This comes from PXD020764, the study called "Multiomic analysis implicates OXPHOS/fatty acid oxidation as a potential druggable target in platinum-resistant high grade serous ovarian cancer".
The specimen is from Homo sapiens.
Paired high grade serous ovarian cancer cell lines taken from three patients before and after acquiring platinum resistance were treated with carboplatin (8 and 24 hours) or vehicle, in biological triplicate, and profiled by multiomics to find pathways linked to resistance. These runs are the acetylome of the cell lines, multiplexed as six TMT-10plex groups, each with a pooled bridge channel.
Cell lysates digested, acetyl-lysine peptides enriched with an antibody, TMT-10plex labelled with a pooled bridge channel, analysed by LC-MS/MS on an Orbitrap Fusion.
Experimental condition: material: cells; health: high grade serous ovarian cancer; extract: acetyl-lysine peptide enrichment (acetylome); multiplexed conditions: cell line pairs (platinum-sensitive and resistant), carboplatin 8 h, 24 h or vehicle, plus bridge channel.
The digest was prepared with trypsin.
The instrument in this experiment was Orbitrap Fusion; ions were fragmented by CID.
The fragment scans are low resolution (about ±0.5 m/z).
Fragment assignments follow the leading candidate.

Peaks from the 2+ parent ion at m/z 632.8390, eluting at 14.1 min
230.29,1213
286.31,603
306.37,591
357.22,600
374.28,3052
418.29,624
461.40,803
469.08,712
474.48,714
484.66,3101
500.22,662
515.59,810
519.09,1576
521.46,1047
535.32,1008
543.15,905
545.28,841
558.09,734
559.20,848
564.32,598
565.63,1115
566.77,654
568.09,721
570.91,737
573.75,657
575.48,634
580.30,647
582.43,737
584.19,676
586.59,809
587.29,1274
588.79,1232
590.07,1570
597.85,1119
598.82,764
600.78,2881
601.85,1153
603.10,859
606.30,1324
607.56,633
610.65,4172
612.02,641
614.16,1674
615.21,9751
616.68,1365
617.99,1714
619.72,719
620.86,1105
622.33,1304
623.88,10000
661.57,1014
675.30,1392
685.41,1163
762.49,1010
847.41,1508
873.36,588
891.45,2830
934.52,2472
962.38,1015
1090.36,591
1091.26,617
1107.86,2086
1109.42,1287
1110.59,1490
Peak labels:
374.28 → y4
590.07 → y6
847.41 → y8
934.52 → y9
418.29 → b2
675.30 → b4
762.49 → b5
891.45 → b6
962.38 → b7
1090.36 → b9
357.22 → y4-NH3
873.36 → b6-H2O
623.88 → parent-H2O 2+
Match: [+229.1629]-TSSK[+42.0106]SEAGAR
Estimated confidence: very high
Close rivals: none
PTMs: a TMT 6/10/11-plex tag on the N-terminus and acetylation on K4
Formula: C48[13C]4H90N15[15N]O20
Monoisotopic mass: 1263.6622 Da
Mass error: +1.0 ppm
Intensity explained: 29%